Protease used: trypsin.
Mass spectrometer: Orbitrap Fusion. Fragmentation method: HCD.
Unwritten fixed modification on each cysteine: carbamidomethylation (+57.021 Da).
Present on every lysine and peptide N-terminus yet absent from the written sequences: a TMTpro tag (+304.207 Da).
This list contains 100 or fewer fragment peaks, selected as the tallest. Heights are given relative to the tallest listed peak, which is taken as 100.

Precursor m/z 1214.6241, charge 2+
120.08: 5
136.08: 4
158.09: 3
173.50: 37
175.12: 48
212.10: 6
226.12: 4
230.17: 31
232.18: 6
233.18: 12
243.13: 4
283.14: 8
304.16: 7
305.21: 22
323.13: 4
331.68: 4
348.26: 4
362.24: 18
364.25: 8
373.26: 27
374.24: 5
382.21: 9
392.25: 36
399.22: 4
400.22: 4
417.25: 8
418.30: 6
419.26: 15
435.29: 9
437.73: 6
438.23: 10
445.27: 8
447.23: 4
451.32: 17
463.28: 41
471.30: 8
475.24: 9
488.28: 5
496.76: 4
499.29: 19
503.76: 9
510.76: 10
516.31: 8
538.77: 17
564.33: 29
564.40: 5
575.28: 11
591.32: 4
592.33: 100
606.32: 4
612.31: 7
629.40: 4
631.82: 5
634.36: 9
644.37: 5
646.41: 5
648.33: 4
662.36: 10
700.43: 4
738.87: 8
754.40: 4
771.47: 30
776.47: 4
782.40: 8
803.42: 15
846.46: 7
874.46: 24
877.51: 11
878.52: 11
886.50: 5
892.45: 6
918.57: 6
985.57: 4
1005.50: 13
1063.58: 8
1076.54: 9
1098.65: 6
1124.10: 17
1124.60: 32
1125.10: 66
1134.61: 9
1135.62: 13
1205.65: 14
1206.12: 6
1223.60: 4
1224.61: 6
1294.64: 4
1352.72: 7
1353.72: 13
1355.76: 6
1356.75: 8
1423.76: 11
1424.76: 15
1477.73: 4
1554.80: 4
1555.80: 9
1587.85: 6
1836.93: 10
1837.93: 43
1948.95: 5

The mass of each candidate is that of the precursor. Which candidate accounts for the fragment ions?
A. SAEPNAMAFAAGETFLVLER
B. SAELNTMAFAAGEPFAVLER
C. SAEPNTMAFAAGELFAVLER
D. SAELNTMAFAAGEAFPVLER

The peptide is SAEPNAMAFAAGETFLVLER (A). Number of matched b and y ions: 23 for A, 8 for B, 9 for C and 8 for D.

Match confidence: 99%
Fragment annotation:
120.08	imm F
158.09	y1-NH3
175.12	y1
212.10	int. PN
243.13	int. LE
283.14	int. PNA
304.16	y2
305.21	tag ion
364.25	a1
392.25	b1
400.22	y3-NH3
417.25	y3
435.29	a2
445.27	b2-H2O
463.28	b2
516.31	y4
564.33	a3
592.33	b3
629.40	y5
776.47	y6
803.42	b5
846.46	a6
874.46	b6
877.51	y7
878.52	y7 isotope
1005.50	b7
1063.58	y9
1076.54	b8
1134.61	y10
1205.65	y11
1206.12	precursor-NH3 2+
1223.60	b9
1224.61	b9 isotope
1294.64	b10
1352.72	y12
1423.76	y13
1424.76	y13 isotope
1554.80	y14
1836.93	y17
1948.95	y18-NH3